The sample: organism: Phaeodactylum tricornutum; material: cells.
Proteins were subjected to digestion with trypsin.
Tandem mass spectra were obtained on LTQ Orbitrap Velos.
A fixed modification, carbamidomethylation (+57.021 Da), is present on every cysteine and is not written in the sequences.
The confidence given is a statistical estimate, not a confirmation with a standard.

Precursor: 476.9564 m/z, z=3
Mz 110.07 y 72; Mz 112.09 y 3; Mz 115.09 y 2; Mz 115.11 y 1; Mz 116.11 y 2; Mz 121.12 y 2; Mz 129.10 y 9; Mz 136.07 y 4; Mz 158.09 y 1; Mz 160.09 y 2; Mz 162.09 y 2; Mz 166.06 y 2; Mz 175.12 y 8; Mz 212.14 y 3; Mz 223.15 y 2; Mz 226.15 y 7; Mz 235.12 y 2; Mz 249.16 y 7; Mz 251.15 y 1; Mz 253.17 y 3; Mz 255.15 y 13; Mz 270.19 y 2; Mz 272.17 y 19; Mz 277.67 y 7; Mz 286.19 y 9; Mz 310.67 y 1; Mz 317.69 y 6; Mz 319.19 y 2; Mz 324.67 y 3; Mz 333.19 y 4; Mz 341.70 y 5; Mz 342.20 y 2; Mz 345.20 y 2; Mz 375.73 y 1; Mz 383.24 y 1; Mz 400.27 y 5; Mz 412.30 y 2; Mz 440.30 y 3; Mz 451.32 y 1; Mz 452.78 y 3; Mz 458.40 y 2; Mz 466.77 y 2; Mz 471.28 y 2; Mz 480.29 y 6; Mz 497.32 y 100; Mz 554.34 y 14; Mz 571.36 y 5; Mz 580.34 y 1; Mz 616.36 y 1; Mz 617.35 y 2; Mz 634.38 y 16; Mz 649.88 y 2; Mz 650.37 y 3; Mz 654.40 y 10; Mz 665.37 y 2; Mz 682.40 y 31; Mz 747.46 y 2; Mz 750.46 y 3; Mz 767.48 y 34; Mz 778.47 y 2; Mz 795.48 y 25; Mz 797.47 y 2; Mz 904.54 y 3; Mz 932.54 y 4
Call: IRGINQLHPKPR (confidence 99%)
Elemental formula: C63H109N23O15; Calculated monoisotopic mass: 1427.8473 Da; Intensity explained: 87%; Bonds covered: 9 of 11
What each peak is:
175.12	y(1)+ +R
272.17	y(2)+ +P
400.27	y(3)+ +K
497.32	y(4)+ +P
249.16	y(4)++
634.38	y(5)+ +H
317.69	y(5)++
747.46	y(6)+ +L
580.34	y(10)++
270.19	b(2)+ +IR
440.30	b(4)+ +GI
554.34	b(5)+ +N
277.67	b(5)++
682.40	b(6)+ +Q
341.70	b(6)++
795.48	b(7)+ +L
932.54	b(8)+ +H
466.77	b(8)++
158.09	y(1)-NH3+
255.15	y(2)-NH3+
383.24	y(3)-NH3+
480.29	y(4)-NH3+
617.35	y(5)-NH3+
649.88	y(11)-NH3++
253.17	b(2)-NH3+
212.14	b(4)-NH3++
665.37	b(6)-NH3+
333.19	b(6)-NH3++
412.30	a(4)+
654.40	a(6)+
767.48	a(7)+
904.54	a(8)+
471.28	p-NH3+++
223.15	internal LH-CO
226.15	internal PK
235.12	internal HP
251.15	internal LH
110.07	imm H
112.09	imm R-NH3